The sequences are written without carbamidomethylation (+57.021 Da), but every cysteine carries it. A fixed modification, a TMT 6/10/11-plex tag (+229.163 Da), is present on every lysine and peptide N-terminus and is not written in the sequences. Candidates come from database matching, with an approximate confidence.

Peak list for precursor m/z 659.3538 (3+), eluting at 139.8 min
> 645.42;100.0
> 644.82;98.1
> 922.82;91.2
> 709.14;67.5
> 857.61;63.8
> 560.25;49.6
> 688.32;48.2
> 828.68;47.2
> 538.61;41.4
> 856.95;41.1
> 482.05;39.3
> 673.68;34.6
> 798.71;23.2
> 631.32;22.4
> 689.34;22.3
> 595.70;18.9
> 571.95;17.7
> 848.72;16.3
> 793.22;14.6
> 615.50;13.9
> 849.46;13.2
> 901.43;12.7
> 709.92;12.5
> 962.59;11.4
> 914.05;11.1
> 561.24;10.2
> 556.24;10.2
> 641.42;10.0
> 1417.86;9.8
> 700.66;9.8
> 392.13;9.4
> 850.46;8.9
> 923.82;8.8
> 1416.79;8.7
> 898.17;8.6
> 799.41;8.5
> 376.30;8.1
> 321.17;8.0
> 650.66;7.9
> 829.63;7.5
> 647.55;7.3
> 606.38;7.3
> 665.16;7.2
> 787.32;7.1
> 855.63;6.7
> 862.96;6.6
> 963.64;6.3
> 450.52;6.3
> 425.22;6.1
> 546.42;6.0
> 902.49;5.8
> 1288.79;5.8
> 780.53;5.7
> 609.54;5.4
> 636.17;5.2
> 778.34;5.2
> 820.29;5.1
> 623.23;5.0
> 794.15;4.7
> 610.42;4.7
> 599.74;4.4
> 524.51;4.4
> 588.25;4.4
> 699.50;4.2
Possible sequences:
#1 SNFSLAILNVGAPAAGMN [0.90]
Mods: only the fixed ones
Intensity explained: 55%
Species: Homo sapiens
Neutral mass: 1975.040 Da
Termini: one end was not made by the enzyme
Stretches of unproven order: S1-L5, P13-A14
Fragment ions:
- y3, 321.17
- y4, 392.13
- y6, 560.25
- b9++, 595.70
- y7, 631.32
- b10++, 644.82
- b11++, 673.68
- y8, 688.32
- y8 isotope, 689.34
- b12++, 709.14
- b5, 778.34
- y9, 787.32
- b14++, 793.22
- b15++, 828.68
- b6, 849.46
- b6 isotope, 850.46
- b16++, 856.95
- y10, 901.43
- y10 isotope, 902.49
- b17++, 922.82
- b7, 962.59
- b7 isotope, 963.64
- b10, 1288.79
- b12, 1416.79

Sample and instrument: Derived from Homo sapiens. Experimental condition: fraction: 2. Protease used: trypsin. Data were collected with CID fragmentation on Orbitrap Fusion Lumos. Expect fragment mass errors of up to 0.5 m/z.